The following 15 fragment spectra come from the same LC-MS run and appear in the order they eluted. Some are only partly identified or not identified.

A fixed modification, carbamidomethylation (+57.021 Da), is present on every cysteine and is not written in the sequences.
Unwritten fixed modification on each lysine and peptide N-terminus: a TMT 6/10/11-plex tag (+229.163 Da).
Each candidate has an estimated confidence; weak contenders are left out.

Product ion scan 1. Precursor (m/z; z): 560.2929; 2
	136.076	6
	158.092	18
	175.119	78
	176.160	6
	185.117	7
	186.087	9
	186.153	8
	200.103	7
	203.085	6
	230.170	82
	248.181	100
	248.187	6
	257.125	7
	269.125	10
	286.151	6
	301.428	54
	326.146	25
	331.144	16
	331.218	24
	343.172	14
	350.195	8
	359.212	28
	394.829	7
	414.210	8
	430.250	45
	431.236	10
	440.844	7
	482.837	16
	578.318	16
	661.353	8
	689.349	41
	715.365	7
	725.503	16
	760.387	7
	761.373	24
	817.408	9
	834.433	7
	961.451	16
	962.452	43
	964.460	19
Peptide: EAMQAGQR - fairly confident
Precursor error: +0.6 ppm
Organism: Mus musculus
Interpreted peaks:
ion	m/z
intact tag	230.170
y1	175.119
b2	430.250
b4	689.349
b1	359.212
a1	331.218
y7	761.373
y1-17	158.092
internal AMQ	331.144
y3-17	343.172
y4	431.236
b6	817.408
y4-17	414.210
a4	661.353
b5	760.387
internal QAG	257.125
y2-17	286.151

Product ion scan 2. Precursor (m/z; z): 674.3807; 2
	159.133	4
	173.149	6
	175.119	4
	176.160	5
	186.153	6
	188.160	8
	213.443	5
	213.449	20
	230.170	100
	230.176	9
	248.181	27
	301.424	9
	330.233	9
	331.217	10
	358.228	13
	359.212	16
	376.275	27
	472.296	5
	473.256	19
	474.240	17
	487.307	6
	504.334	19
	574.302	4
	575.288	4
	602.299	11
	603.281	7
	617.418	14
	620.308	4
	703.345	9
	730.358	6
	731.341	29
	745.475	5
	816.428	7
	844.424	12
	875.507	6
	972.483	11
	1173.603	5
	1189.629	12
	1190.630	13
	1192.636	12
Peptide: ENEELQK - fairly confident
Precursor error: +1.6 ppm
Organism: Mus musculus
Interpreted peaks:
ion	m/z
intact tag	230.170
b4	731.341
y1	376.275
b2	473.256
y2	504.334
b1	359.212
y3	617.418
b5	844.424
b3	602.299
b6	972.483
a1	331.217
a4	703.345
a5	816.428
y5	875.507
y2-17	487.307
a3	574.302

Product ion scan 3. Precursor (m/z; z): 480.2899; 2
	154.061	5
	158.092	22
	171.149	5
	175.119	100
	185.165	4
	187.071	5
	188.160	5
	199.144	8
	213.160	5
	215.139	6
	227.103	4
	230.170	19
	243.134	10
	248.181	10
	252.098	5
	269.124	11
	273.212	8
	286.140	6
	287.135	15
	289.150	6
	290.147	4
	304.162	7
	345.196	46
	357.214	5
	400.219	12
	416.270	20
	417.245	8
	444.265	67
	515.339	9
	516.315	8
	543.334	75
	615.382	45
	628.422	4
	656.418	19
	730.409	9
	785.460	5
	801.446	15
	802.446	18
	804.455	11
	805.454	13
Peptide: unknown

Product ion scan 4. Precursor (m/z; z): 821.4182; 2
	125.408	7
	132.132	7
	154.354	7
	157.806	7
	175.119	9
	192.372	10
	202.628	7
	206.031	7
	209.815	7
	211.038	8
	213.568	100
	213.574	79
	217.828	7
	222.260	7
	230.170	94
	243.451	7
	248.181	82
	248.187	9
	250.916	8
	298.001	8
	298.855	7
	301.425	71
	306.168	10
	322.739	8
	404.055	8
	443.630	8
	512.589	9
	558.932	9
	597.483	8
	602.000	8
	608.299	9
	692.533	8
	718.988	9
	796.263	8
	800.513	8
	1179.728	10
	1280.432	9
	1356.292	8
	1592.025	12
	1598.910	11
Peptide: not identified

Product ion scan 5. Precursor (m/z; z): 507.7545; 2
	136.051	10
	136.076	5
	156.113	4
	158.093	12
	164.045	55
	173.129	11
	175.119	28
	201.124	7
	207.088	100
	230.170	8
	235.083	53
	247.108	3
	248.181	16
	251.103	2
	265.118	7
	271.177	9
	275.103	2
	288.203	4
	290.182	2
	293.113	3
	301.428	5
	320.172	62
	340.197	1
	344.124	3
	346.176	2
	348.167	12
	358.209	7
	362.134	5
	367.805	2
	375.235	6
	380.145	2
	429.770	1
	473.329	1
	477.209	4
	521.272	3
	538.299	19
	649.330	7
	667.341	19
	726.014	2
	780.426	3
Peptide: no reliable match

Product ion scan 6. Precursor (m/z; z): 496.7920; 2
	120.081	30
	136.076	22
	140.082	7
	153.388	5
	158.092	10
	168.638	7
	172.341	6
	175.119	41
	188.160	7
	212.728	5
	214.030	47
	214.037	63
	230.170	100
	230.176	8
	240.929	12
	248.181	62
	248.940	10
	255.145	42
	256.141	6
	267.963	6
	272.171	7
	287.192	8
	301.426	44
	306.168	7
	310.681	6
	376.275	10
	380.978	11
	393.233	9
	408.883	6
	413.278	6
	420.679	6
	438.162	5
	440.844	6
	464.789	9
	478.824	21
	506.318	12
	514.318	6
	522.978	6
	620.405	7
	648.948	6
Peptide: unassigned

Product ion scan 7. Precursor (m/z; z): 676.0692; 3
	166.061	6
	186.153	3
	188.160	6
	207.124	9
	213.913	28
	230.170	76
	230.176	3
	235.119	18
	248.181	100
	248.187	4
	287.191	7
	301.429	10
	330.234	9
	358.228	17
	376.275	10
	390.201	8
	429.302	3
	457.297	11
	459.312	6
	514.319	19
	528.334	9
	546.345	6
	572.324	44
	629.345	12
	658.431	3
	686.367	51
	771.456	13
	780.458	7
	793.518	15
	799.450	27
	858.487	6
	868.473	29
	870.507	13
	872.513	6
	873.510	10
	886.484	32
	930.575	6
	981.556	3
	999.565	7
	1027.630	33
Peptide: unassigned

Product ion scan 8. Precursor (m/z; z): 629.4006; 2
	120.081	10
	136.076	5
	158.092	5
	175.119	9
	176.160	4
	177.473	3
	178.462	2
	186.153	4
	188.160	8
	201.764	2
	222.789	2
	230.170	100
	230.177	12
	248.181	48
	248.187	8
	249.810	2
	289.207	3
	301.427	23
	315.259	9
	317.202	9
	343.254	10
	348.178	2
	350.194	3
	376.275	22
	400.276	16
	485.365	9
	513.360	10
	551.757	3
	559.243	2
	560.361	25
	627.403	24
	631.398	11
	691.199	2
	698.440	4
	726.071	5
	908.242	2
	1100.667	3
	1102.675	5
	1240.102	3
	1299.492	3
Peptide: LGINAPSK - fairly confident
Precursor error: +0.7 ppm
Organism: Mus musculus
Interpreted peaks:
ion	m/z
intact tag	230.170
y3	560.361
b4	627.403
y1	376.275
b2	400.276
y4	631.398
b3	513.360
b1	343.254
a3	485.365
a1	315.259
b5	698.440

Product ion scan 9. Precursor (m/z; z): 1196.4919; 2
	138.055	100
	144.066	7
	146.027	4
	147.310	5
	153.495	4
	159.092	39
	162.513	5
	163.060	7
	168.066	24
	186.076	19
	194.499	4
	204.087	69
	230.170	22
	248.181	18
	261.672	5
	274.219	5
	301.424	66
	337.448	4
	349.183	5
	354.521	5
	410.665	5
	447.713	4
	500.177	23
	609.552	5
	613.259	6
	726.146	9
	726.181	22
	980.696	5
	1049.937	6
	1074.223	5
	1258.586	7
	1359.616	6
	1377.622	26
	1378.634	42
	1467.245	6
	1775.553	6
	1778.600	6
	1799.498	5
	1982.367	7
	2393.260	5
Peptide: none found

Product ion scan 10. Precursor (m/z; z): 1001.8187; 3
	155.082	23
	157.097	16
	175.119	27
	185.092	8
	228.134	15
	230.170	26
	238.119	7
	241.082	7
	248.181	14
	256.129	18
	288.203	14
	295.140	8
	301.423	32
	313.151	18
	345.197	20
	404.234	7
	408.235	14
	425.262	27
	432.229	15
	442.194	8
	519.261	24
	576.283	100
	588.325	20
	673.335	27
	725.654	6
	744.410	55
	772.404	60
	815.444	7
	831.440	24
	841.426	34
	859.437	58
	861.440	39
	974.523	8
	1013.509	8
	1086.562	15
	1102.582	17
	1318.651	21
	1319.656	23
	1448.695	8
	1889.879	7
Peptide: none found

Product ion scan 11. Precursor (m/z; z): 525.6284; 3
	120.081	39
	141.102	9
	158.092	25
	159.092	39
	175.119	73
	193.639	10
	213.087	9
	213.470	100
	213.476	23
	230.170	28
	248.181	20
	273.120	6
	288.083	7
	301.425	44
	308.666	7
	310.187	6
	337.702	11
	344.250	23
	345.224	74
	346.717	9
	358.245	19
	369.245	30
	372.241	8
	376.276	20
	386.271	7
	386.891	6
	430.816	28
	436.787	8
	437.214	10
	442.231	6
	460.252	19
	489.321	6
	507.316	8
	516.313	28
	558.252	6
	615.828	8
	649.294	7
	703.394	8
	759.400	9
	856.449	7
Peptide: RFWPAIDDGLR - fairly confident
Precursor error: +4.2 ppm
Organism: Mus musculus
Interpreted peaks:
ion	m/z
y3	345.224
y1	175.119
W immonium	159.092
F immonium	120.081
b2-17	516.313
intact tag	230.170
y1-17	158.092
y4	460.252
b1(2+)	193.639
y7	759.400
b8(2+)	615.828
b1	386.271
internal DDG	288.083
y8	856.449
y5-17	558.252

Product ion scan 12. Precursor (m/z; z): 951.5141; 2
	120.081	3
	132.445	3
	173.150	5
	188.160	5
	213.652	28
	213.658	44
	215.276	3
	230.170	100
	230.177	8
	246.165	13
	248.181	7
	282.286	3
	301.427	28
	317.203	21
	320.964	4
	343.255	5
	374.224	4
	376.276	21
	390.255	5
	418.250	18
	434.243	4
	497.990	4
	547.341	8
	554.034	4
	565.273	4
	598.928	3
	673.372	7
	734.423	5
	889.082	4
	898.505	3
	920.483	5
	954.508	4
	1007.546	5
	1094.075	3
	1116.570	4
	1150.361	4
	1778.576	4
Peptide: STPTGLYGYWGNK - fairly confident
Precursor error: +2.5 ppm
Organism: Mus musculus
Interpreted peaks:
ion	m/z
intact tag	230.170
y1	376.276
b1	317.203
b2	418.250
y3	547.341
b5	673.372
a2	390.255
y7	1116.570

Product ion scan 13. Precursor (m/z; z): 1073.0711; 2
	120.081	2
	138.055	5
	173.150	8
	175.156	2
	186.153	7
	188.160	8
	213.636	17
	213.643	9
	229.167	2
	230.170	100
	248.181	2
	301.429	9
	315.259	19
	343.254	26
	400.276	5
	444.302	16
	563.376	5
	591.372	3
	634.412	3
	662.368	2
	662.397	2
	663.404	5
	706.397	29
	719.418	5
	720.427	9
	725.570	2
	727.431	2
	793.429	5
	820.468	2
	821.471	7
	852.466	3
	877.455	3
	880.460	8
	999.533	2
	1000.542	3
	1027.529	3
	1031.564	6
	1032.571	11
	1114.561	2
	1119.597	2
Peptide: unknown

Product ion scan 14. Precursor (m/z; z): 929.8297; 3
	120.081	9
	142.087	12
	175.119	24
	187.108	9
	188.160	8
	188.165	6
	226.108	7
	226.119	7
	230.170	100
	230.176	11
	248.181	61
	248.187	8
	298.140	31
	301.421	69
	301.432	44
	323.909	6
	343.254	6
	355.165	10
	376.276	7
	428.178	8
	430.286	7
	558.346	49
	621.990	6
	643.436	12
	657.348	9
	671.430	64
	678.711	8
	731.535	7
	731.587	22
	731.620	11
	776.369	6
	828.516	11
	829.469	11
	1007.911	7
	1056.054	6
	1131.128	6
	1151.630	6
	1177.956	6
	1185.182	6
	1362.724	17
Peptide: no confident match

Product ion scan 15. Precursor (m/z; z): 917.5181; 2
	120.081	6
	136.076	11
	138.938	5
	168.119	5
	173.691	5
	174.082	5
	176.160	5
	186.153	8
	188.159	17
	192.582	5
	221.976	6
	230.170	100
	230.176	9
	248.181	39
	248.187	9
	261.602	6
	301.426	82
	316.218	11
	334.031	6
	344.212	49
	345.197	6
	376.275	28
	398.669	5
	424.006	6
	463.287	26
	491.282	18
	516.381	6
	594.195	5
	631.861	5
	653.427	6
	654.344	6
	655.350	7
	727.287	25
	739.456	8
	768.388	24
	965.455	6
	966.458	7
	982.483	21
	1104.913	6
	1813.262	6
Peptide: NFYNVDISYLK - fairly confident
Precursor error: +7.5 ppm
Organism: Mus musculus
Interpreted peaks:
ion	m/z
intact tag	230.170
b1	344.212
y1	376.275
a2	463.287
b4	768.388
b6	982.483
b2	491.282
a1	316.218
Y immonium	136.076
y4	739.456
b6-17 iso1	966.458
b3	654.344
F immonium	120.081
b6-17	965.455

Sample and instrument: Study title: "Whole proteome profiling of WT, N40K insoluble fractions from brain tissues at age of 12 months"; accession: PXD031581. Sample organism: Mus musculus. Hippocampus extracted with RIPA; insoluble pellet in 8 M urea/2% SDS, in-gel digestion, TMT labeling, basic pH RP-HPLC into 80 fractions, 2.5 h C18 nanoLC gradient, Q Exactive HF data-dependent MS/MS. The sample: run type: fraction series; material: hippocampus; time: 12 months of age; extract: RIPA-insoluble fraction (8 M urea, 2% SDS); tmt mix: wild type and N40K transgenic; fraction: 25. Peptides were produced with trypsin as the protease. Measured on Q Exactive HF (HCD).